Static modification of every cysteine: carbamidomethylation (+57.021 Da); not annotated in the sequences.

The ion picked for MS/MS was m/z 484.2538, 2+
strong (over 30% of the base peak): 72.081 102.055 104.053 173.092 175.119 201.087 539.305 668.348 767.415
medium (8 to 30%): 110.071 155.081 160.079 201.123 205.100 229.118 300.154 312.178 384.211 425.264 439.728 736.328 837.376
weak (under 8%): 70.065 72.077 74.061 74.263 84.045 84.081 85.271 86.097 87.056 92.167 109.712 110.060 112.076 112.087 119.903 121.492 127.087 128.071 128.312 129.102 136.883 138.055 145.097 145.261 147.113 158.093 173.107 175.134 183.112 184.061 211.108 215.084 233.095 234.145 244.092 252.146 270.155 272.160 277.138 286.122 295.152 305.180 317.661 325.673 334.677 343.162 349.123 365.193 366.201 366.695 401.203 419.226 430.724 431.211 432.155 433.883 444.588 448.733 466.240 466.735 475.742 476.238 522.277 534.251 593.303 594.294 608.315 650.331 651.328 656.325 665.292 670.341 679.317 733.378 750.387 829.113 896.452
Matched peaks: 72.081 [imm(V)], 84.045 [imm(E-H2O)], 86.097 [imm(L/I)], 87.056 [imm(N)], 102.055 [imm(E)], 110.071 [imm(H)], 112.087 [imm(R-NH3)], 158.093 [y(1)-NH3], 173.092 [a(2)], 175.119 [y(1)], 201.087 [b(2)], 201.123 [internal-EV-CO], 211.108 [internal-EV-H2O], 229.118 [internal-EV], 244.092 [internal-EN], 270.155 [y(4)²⁺], 272.160 [a(3)], 295.152 [y(2)-NH3], 300.154 [b(3)], 312.178 [y(2)], 325.673 [y(5)-H2O²⁺], 334.677 [y(5)²⁺], 343.162 [internal-VEN], 365.193 [internal-NLH], 384.211 [y(6)²⁺], 425.264 [y(3)], 439.728 [y(7)-H2O²⁺], 448.733 [y(7)²⁺], 475.742 [precursor-NH3²⁺], 522.277 [y(4)-NH3], 539.305 [y(4)], 650.331 [y(5)-H2O], 656.325 [b(6)], 668.348 [y(5)], 750.387 [y(6)-NH3], 767.415 [y(6)], 896.452 [y(7)]
Peptide: AEVENLHR
Confidence: 99%
Elemental formula: C40H66N14O14
Calculated mass: 966.4883 Da
Bond coverage: 7 of 7
Protein: Myelin-oligodendrocyte glycoprotein (Mog, Q61885)
Residues: 187-194
Species: Mus musculus
Order taken from the database: none

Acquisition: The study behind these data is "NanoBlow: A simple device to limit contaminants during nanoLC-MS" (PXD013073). Source species: Mus musculus. Sample conditions: material: brain tryptic digest; dose: 500 ng peptide injected. Protease for the digest: trypsin. Spectra were recorded on Q Exactive using HCD fragmentation.